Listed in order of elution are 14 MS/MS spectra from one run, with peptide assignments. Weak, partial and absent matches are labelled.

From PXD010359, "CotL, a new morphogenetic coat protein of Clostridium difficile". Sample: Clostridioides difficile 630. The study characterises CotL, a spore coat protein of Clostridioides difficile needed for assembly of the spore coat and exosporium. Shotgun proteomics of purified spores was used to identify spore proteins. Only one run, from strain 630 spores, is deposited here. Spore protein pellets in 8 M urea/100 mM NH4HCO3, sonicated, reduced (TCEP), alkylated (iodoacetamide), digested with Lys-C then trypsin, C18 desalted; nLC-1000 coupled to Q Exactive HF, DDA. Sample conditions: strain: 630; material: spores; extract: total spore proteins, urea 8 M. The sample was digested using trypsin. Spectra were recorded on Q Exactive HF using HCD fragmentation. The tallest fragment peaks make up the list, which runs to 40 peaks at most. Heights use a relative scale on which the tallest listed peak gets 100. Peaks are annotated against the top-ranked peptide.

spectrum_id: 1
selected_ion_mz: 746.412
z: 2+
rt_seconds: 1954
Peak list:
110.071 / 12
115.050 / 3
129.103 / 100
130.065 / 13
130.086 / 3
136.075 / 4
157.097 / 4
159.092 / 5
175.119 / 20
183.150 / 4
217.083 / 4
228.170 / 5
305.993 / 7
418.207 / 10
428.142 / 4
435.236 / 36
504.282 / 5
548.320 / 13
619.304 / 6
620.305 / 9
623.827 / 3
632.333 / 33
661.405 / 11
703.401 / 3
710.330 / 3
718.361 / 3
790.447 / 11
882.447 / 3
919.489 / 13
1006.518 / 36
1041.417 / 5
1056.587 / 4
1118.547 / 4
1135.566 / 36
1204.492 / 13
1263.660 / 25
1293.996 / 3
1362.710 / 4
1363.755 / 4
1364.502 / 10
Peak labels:
Y immonium 136.08
y1 175.12
int(ES) 217.08
b2 228.17
y3-NH3 418.21
y3 435.24
y4 548.32
y10++ 632.33
y5 661.41
y6 790.45
y7 919.49
y8 1006.52
b9 1056.59
y9-NH3 1118.55
y9 1135.57
y10 1263.66
Potential peptides: {"KVKESEEIIPYR as its M+1 isotope": "secure, 99%"}
PTMs: none; Chemical formula: C67H111N17O21; Calculated mass: 1489.8140 Da

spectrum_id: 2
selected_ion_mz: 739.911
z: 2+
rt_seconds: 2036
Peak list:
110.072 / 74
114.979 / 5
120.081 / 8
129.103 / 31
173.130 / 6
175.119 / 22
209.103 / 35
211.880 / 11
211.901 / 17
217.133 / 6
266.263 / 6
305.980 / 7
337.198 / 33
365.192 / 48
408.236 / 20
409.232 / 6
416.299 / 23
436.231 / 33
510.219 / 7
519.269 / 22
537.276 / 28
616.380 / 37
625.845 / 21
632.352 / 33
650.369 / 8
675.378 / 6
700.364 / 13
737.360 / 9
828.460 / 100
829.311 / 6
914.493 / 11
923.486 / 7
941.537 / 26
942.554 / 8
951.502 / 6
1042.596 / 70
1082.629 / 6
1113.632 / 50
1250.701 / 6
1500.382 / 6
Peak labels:
H immonium 110.07
y1-H2O 129.10
int(HA) 209.10
a4 337.20
b4 365.19
a5 408.24
y3 416.30
b5 436.23
b6-H2O 519.27
b6 537.28
y5 616.38
y11++ 625.85
b7-H2O 632.35
b7 650.37
y12++ 675.38
y7 828.46
y8 941.54
y9 1042.60
y10 1113.63
y11 1250.70
Potential peptides: {"AGVHATIPDAEIRK as its M+1 isotope": "secure, 99%"}
PTMs: none; Chemical formula: C64H108N20O20; Calculated mass: 1476.8049 Da

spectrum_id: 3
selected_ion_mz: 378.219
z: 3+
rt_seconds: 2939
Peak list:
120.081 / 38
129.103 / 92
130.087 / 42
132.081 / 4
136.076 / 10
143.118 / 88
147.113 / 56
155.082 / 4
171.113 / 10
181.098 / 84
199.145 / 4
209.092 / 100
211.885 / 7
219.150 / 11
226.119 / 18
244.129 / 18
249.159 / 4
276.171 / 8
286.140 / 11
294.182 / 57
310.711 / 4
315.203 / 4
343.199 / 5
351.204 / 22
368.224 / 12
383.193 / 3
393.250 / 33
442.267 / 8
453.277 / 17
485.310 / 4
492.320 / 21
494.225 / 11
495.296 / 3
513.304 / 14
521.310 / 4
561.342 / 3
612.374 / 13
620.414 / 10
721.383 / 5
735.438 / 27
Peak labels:
F immonium 120.08
y1-H2O 129.10
y1-NH3 130.09
int(GL-CO) 143.12
y1 147.11
int(PG) 155.08
int(GL) 171.11
int(VV) 199.15
b2-H2O 209.09
int(DK) 244.13
y2-H2O 276.17
int(GLD) 286.14
y2 294.18
y5++ 310.71
int(DKV) 343.20
y6++ 368.22
int(PGLD) 383.19
y3 393.25
int(DKVV) 442.27
y8++ 453.28
y4 492.32
b5-H2O 494.23
y5 620.41
b7-H2O 721.38
y6 735.44
Potential peptides: {"EPGLDKVVFK as its M+1 isotope": "secure, 99%"}
PTMs: none; Chemical formula: C53H86N12O15; Calculated mass: 1130.6336 Da

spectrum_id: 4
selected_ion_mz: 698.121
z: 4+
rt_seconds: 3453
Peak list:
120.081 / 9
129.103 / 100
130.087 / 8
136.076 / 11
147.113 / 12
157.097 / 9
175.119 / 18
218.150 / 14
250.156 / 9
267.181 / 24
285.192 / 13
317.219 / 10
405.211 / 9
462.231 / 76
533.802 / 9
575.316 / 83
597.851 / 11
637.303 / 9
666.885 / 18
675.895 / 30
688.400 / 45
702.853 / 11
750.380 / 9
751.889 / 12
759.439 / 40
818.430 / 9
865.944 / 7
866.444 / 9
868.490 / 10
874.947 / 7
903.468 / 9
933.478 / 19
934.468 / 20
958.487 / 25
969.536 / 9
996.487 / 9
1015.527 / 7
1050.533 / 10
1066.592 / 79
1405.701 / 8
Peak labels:
F immonium 120.08
y1 175.12
y3 405.21
y4 462.23
y5 575.32
y6 688.40
b12++ 751.89
y7 759.44
b14++ 865.94
b14++ isotope 866.44
b17++ 958.49
y10-NH3 969.54
b19++ 1050.53
Potential peptides: {"FKQQTQEEQKQVVEAGGLAIIGTER as its M+2 isotope": "probable, 90%"}
PTMs: none; Chemical formula: C120H199N35O41; Calculated mass: 2786.4563 Da

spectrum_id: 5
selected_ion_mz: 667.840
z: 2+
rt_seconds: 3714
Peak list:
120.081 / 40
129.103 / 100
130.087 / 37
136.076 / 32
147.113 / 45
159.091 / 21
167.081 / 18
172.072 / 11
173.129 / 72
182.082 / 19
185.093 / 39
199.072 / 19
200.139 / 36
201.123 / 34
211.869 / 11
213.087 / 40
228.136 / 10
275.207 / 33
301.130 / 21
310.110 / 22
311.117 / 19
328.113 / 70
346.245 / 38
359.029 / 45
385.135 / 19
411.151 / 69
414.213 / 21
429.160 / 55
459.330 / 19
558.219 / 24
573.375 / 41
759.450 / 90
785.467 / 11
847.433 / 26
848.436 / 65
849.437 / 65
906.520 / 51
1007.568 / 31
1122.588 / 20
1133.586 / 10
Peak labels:
F immonium 120.08
y1-H2O 129.10
y1-NH3 130.09
y1 147.11
W immonium 159.09
a2 185.09
int(AK) 200.14
b2 213.09
int(NI) 228.14
y2 275.21
int(WN) 301.13
b3 328.11
y3 346.25
b4-H2O 411.15
int(WNI) 414.21
b4 429.16
y4 459.33
b5-H2O 558.22
y5 573.38
y6 759.45
y7 906.52
y8 1007.57
y9 1122.59
Potential peptides: {"[Delta:H(2)C(2)]-EGDTFWNIAKK": "probable, 90%"}
PTMs: an acetaldehyde adduct on the N-terminus; Calculated mass: 1333.6667 Da

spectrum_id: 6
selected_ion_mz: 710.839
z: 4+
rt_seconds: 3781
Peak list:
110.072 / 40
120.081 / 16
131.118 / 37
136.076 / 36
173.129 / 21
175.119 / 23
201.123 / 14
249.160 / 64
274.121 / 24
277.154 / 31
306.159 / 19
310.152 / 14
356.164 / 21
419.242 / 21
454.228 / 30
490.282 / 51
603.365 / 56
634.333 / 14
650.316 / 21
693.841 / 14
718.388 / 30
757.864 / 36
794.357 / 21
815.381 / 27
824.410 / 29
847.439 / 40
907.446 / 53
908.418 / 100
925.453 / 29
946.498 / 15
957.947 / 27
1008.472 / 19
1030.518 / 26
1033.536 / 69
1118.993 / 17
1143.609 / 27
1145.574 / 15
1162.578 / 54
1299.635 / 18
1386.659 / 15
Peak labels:
H immonium 110.07
int(TV-CO) 173.13
y1 175.12
int(TV) 201.12
b2 274.12
y2 306.16
int(ATH) 310.15
b7++ 356.16
y3 419.24
b9-H2O++ 454.23
y4 490.28
y5 603.37
y11++ 650.32
y12++ 693.84
y6 718.39
y14++ 757.86
y15++ 815.38
b8 824.41
y7 847.44
b9-H2O 907.45
y17++ 908.42
b9 925.45
y8 946.50
y18++ 957.95
y19++ 1008.47
y9 1033.54
b22++ 1118.99
y10 1162.58
y11 1299.64
y12 1386.66
Potential peptides: {"IC[Carbamidomethyl]ATHAGLTVGEDGASHESVEDIAIMR as its M+1 isotope": "secure, 99%"}
PTMs: carbamidomethylation on C2; Chemical formula: C117H191N35O43S2; Calculated mass: 2838.3276 Da

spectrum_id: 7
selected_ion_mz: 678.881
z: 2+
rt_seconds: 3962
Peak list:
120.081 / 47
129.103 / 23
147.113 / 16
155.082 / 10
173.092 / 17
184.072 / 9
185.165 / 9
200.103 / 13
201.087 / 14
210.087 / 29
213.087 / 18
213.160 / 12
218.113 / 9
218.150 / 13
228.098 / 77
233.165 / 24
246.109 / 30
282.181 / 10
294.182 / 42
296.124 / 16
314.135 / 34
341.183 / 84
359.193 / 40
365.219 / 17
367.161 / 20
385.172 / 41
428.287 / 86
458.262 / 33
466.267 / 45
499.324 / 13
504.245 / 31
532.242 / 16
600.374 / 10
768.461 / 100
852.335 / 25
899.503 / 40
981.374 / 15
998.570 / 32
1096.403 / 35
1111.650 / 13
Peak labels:
y1-H2O 129.10
y1 147.11
int(AT-H2O) 155.08
int(AT) 173.09
int(IV-CO) 185.17
int(IV) 213.16
a2 218.11
y2 218.15
b2-H2O 228.10
b2 246.11
int(APL) 282.18
b3-H2O 341.18
b3 359.19
y4 428.29
b4 458.26
y5 499.32
y6 600.37
y8 768.46
y9 899.50
y10 998.57
y11 1111.65
Potential peptides: {"[Carbamidomethyl]-STIVMPATAPLAK": "favoured, 70%"}

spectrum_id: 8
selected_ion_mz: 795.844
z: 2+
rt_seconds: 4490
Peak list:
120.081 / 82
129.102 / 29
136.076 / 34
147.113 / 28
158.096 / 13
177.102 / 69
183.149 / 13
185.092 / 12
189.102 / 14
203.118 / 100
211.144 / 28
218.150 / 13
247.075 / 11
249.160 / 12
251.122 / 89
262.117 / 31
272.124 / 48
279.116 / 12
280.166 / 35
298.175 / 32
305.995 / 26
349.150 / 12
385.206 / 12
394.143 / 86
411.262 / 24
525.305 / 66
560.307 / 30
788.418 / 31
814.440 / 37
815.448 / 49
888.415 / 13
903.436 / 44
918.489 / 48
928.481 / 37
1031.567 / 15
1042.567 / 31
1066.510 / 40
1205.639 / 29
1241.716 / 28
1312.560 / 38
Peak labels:
F immonium 120.08
y1-H2O 129.10
Y immonium 136.08
y1 147.11
a2 251.12
b2 279.12
b3 394.14
y5 560.31
y7 788.42
y8 903.44
y9 1066.51
y11 1312.56
Potential peptides: {"FMDMYDLDAQVDK": "favoured, 75%"}

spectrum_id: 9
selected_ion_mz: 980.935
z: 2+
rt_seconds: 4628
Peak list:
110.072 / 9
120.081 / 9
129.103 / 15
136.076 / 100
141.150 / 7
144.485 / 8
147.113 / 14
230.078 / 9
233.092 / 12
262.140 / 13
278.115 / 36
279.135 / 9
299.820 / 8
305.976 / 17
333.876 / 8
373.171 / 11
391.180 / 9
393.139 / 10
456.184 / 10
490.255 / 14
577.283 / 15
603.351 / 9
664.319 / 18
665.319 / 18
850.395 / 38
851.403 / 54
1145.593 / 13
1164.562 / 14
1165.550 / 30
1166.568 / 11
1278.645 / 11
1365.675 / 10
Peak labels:
y1-H2O 129.10
Y immonium 136.08
y1 147.11
int(ND) 230.08
y2 262.14
b2 278.12
y3-H2O 373.17
y3 391.18
b3 393.14
y4 490.26
y5 577.28
y6 664.32
y6 isotope 665.32
y7 850.40
y7 isotope 851.40
y10 1164.56
Potential peptides: {"YNDSDSINSIWSSVEDK as its M+2 isotope": "probable, 90%", "YNDSDSIN[Deamidated]SIWSSVEDK as its M+1 isotope": "outside chance, 5%"}
A deamidated peptide is hard to tell from a heavier isotope of the unmodified one.
PTMs: none; Chemical formula: C83H123N21O34; Calculated mass: 1957.8541 Da

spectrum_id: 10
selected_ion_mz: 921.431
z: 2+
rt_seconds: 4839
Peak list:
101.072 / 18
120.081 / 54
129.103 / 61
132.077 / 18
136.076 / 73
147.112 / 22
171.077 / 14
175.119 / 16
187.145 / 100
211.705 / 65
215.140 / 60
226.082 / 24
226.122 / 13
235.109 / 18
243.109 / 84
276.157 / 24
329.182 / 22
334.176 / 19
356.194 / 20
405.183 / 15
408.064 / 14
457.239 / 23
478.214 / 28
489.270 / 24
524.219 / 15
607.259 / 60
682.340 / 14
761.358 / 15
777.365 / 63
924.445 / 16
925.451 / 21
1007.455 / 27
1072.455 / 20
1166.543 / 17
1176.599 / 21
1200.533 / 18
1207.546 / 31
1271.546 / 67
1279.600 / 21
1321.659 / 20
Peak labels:
Q immonium 101.07
F immonium 120.08
y1-H2O 129.10
y1 147.11
a2 187.15
b2 215.14
int(NQ) 243.11
y2 276.16
b3 329.18
int(LNQ) 356.19
b4 457.24
y4 478.21
y5 607.26
y7 777.37
y8 924.45
y8 isotope 925.45
y10 1200.53
y11-CH4SO 1207.55
y11 1271.55
Potential peptides: {"TLNQLAEM[Oxidation]FGIESDEK as its M+1 isotope": "probable, 85%"}
PTMs: oxidation on M8; Chemical formula: C78H125N19O30S; Calculated mass: 1839.8560 Da

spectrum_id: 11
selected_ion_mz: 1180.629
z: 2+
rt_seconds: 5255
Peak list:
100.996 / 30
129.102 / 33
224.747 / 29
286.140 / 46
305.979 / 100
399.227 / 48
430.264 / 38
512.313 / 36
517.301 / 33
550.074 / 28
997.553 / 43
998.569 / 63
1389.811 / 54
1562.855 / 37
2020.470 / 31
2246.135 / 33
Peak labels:
y1-H2O 129.10
b3 286.14
b4 399.23
y4 430.26
b5 512.31
y5 517.30
y10 998.57
Potential peptides: {"GDIILNATPVGM[Oxidation]YPN[Deamidated]VGISPVSK as its M+1 isotope": "uncertain, 50%", "GDIILNATPVGM[Oxidation]YPNVGISPVSK as its M+2 isotope": "uncertain, 40%"}
A deamidated peptide is hard to tell from a heavier isotope of the unmodified one.

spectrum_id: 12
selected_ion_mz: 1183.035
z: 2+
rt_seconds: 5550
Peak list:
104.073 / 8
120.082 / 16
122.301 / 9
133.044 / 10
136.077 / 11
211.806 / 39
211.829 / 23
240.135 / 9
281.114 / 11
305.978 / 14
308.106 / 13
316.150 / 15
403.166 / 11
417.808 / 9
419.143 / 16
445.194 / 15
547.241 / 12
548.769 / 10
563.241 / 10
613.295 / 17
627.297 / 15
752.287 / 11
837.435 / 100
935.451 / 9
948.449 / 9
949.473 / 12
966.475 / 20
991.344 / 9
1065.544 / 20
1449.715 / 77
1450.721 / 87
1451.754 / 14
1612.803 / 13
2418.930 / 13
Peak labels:
F immonium 120.08
C(cam) immonium 133.04
Y immonium 136.08
int(C[Carbamidomethyl]F) 308.11
b3 316.15
int(LEC[Carbamidomethyl]) 403.17
b4 445.19
int(PTWVE) 613.30
y5 627.30
b6 752.29
y7 837.44
y8-H2O 948.45
y8 966.48
y9 1065.54
y12 1449.72
y12 isotope 1450.72
y13 1612.80
Potential peptides: {"SDLEC[Carbamidomethyl]FYPTWVEPISTEYK as its M+1 isotope": "probable, 90%"}
PTMs: carbamidomethylation on C5; Chemical formula: C109H154N22O35S; Calculated mass: 2363.0668 Da

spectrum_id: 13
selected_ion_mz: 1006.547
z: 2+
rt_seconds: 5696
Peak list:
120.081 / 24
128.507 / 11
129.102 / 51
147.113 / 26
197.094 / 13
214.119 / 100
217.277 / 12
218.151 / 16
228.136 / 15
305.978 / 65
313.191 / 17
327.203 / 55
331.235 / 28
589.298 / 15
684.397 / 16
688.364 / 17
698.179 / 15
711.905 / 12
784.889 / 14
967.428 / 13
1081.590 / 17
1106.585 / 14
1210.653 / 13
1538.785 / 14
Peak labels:
F immonium 120.08
y1-H2O 129.10
y1 147.11
b2-NH3 197.09
b2 214.12
y2 218.15
int(NL) 228.14
b3 327.20
y3 331.24
b5 589.30
b6 688.36
y12++ 711.91
y9 1081.59
y10 1210.65
Potential peptides: {"VNLFDVIEHKQEDILAK as its M+1 isotope": "secure, 99%"}
PTMs: none; Chemical formula: C91H147N23O28; Calculated mass: 2010.0786 Da

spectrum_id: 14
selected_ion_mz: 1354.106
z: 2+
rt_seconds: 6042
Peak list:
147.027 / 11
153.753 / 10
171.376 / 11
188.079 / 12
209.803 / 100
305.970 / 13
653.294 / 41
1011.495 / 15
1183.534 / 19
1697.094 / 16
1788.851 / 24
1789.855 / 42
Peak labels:
y5 653.29
y10 1183.53
y15 1788.85
y15 isotope 1789.86
Potential peptides: {"GITDEEC[Carbamidomethyl]LPDFFVTAMNIGYEER as its M+1 isotope": "uncertain, 60%"}